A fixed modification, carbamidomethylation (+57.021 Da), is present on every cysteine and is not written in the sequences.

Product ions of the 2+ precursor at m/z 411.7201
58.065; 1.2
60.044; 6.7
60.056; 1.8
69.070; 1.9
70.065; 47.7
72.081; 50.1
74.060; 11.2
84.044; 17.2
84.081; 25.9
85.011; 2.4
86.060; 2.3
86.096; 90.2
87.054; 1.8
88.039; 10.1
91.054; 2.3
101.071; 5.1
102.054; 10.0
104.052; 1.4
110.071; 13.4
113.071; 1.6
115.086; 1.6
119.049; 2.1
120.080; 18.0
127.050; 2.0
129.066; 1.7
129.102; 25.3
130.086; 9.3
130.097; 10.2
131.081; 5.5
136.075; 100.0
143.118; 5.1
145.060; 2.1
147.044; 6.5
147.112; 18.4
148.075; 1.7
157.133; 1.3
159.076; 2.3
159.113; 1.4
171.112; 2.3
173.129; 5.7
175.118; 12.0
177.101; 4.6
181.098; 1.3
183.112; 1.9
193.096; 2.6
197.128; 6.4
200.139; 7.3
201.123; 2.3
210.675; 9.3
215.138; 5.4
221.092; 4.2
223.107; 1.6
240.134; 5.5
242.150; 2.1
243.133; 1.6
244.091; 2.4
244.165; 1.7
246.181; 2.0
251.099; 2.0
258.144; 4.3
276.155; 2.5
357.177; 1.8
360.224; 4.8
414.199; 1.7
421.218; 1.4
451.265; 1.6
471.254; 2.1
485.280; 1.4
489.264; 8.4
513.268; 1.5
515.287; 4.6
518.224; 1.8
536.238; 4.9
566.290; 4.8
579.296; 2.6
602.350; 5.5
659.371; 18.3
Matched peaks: 147.112 = y1 +K | 246.181 = y2 +V | 360.224 = y3 +N | 489.264 = y4 +E | 602.350 = y5 +I | 659.371 = y6 +G | 221.092 = b2 +YG | 129.102 = y1-H2O | 130.086 = y1-NH3 | 471.254 = y4-H2O | 193.096 = a2 | 143.118 = int GI-CO | 171.112 = int GI | 215.138 = int IE-CO | 243.133 = int IE | 244.091 = int EN | 357.177 = int IEN | 414.199 = int GIEN | 72.081 = imm. V | 84.044 = imm. E-H2O | 84.081 = imm. K-NH3 | 86.096 = imm. L/I | 87.054 = imm. N | 102.054 = imm. E | 136.075 = imm. Y
Matches:
#1 YGIENVK (confident)
Elemental formula: C37H59N9O12
Calculated mass: 821.4283 Da
Bond coverage: 6 of 6
Protein: Glutathione reductase, mitochondrial (GSR, P00390)
Protein positions: 435-441
Observed mass: 821.426 Da

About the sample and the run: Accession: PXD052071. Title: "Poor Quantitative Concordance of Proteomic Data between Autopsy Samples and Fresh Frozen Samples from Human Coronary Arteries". The sample is from Homo sapiens. Recorded for this sample: material: left anterior descending coronary artery, proximal segment. Cleavage enzyme: trypsin. The fragmentation method was HCD, and the measurements were made on Q Exactive HF.